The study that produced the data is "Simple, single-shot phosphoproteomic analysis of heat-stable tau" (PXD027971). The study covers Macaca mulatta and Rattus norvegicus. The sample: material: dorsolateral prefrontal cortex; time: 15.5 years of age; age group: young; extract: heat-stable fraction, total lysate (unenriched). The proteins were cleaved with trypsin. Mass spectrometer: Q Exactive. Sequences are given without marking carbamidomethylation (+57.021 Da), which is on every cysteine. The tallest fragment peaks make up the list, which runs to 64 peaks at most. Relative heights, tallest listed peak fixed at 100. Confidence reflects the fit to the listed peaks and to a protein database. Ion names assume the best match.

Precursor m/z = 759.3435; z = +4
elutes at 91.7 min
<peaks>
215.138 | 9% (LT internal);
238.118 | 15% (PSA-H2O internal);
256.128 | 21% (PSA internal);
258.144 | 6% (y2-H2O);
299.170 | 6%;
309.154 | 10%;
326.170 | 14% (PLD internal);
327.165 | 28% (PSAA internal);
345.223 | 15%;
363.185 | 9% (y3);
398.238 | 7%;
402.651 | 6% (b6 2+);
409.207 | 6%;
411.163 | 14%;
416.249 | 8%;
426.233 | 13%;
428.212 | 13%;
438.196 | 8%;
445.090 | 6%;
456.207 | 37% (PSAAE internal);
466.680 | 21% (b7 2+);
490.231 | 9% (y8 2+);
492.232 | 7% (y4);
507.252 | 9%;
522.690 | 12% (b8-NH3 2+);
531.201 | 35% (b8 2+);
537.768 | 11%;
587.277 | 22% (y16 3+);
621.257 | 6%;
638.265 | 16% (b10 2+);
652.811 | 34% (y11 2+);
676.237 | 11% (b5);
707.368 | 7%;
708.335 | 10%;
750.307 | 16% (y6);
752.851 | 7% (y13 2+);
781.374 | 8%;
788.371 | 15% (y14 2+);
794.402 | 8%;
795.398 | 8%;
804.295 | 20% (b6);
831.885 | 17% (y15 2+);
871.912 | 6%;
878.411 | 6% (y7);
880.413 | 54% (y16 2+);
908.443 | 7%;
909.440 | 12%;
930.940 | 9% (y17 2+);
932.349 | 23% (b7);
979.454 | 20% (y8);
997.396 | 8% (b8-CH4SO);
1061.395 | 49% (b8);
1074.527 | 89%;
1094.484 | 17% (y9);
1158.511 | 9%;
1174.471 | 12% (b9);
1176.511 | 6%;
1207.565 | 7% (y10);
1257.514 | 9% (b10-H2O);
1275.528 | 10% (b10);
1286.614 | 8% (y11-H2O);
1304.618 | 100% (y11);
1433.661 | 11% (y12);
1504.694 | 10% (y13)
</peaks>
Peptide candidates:
1) M[Oxidation]EFHDQQELTPSAAEPLDTKEEESEK (prob. 0.99)
PTMs: oxidation on M1; Molecular formula: C127H196N32O52S; Precursor mass error: +1.7 ppm; Intensity explained: 71%; Backbone bonds with an ion: 18 of 25; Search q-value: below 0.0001; Order taken from the database: M1-D5, S24-K26
Another precursor seems to contribute: GVSGDRDENSFSLNSSLSSSAR [z=3] - 507.25: y5 | 707.37: y7 | 794.40: y8 | 908.44: y9